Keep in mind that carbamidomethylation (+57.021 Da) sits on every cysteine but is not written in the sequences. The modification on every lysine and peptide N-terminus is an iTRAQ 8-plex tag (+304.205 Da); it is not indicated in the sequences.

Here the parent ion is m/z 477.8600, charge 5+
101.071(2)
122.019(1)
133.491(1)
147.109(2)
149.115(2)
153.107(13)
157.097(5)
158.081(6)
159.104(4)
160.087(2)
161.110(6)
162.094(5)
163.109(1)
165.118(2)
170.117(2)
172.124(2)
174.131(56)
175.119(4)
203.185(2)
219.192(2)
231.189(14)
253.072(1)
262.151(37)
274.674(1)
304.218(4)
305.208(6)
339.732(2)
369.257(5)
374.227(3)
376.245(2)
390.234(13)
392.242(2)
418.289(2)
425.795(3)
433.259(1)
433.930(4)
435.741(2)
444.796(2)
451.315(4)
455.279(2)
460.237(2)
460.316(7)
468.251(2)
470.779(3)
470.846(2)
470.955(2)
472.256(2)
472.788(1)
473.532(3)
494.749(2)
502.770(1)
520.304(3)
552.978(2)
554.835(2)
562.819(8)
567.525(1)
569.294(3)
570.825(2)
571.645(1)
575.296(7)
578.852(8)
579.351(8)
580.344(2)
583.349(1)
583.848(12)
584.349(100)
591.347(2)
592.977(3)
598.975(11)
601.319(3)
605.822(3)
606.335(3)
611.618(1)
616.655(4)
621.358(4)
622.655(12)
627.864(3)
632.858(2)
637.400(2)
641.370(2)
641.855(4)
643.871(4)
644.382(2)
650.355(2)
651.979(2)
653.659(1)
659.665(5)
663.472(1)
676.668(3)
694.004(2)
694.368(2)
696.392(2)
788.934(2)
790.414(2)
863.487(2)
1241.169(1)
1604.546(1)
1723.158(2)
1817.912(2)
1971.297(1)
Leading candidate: SQAAM(ox)NAHNTVFDAKR, probability 0.90
Chemical formula: C87[13C]14H165N31[15N]2O31S
Precursor error: +6.5 ppm
Explained intensity: 11%
Cleavages seen: 11 of 15
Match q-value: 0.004
Protein's organism: Phaeodactylum tricornutum
Order taken from the database: N6-A7, N9-V11, F12-D13
Peaks accounted for: Imm-Q = 101.071 | y1 = 175.119 | y2++ = 304.218 | y3++ = 339.732 | b1 = 392.242 | y5++ = 470.779 | b2 = 520.304 | y12+++ = 575.296 | b3 = 591.347 | y13+++ = 598.975 | y14+++ = 622.655 | y8++ = 627.864 | y9++ = 696.392 | y11++ = 788.934

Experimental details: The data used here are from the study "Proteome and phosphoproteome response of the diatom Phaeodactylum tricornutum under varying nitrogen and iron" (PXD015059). Biological source: Phaeodactylum tricornutum. Recorded for this sample: material: cells. Proteins were cut into peptides with trypsin. Measurements were performed with LTQ Orbitrap Velos as the instrument.